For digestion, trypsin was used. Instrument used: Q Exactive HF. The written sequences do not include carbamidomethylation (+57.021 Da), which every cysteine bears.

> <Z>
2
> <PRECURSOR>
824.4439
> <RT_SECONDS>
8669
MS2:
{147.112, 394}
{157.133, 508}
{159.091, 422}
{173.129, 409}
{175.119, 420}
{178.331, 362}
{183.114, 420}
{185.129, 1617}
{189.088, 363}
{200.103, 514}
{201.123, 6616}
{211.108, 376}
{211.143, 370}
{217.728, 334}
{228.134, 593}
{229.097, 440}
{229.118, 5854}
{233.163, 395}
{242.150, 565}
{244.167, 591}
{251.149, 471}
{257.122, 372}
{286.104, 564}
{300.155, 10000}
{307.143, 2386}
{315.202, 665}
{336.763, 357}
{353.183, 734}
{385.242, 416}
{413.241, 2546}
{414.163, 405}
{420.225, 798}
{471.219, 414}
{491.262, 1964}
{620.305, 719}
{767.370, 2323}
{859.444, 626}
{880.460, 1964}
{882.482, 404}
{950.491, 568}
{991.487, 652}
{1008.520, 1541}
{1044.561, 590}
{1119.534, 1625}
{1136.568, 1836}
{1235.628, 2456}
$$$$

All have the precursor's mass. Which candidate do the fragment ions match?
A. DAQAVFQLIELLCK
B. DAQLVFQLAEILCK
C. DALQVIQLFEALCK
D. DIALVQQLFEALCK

DIALVQQLFEALCK, candidate D.

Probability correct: 0.99
Assigned peaks:
y1 147.11
y2 307.14
y3 420.23
y4 491.26
y5 620.31
y6 767.37
y7 880.46
y8 1008.52
y9 1136.57
y10 1235.63
b2 229.12
b3 300.16
b4 413.24
y8-NH3 991.49
y9-NH3 1119.53
b2-H2O 211.11
a2 201.12
a4 385.24
int(IA-CO) 157.13
int(IA) 185.13
int(VQ) 228.13
int(QL) 242.15
int(QQ) 257.12